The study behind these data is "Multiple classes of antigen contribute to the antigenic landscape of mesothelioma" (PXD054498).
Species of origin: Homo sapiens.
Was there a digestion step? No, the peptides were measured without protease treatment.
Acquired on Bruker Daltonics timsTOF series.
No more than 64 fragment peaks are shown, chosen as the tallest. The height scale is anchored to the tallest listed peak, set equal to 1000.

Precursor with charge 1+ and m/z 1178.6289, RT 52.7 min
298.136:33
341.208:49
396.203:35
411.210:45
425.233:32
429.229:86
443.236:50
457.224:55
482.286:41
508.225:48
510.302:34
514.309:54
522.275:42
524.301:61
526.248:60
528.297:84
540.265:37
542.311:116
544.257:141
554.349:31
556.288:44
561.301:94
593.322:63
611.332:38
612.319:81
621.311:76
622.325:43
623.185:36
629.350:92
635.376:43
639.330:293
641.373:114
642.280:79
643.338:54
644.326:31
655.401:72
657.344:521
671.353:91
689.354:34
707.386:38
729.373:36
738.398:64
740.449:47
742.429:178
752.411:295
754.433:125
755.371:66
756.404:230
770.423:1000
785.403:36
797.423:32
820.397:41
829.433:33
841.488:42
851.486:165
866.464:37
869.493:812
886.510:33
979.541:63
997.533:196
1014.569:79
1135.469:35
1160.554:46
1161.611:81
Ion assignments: 522.275: y4 | 635.376: y5 | 457.224: b4 | 544.257: b5 | 657.344: b6 | 770.423: b7 | 869.493: b8 | 997.533: b9 | 820.397: y7-NH3 | 526.248: b5-H2O | 639.330: b6-H2O | 752.411: b7-H2O | 851.486: b8-H2O | 979.541: b9-H2O | 429.229: a4 | 629.350: a6 | 742.429: a7 | 841.488: a8 | 1161.611: precursor-NH3
Proposed peptides:
1) EVLDSLLVQY (firm)
PTMs: none | Monoisotopic mass: 1177.6231 Da | Intensity explained: 61% | Bond coverage: 6 of 9 | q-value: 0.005 | Residues the ladder does not order: E1-D4